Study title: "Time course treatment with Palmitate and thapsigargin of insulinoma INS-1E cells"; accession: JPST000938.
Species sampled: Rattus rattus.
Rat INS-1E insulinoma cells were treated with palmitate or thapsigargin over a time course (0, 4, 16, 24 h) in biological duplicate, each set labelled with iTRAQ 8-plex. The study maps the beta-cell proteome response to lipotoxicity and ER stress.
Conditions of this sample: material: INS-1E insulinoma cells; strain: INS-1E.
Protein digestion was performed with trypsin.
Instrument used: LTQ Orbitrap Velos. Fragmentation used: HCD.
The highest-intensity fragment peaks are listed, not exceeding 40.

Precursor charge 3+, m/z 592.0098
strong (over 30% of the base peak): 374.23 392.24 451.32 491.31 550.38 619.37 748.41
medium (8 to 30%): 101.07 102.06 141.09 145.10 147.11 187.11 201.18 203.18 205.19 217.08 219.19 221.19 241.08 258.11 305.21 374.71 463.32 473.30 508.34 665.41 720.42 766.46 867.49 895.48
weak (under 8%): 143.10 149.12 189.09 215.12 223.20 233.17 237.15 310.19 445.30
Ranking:
1) [iTRAQ8plex]-SVQEFLTDVK[iTRAQ8plex] [near certain]
Chemical formula: C66[13C]14H132N18[15N]2O24; Monoisotopic mass: 1773.0134 Da; Intensity explained: 69%; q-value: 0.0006; From protein: Tyrosine-protein kinase BAZ1B (Baz1b, A6J0E2); Order not fixed by the main ion series: none
Explained peaks: 748.41: b4; 619.37: b3; 451.32: y1; 392.24: b1; 491.31: b2; 550.38: y2; 895.48: b5; 720.42: a4; 473.30: b2-H2O; 463.32: a2; 766.46: y4; 102.06: immonium E; 258.11: internal-QE; 867.49: a5; 665.41: y3; 101.07: immonium Q; 217.08: internal-TD; 305.21: cleaved tag; 189.09: internal-TD-CO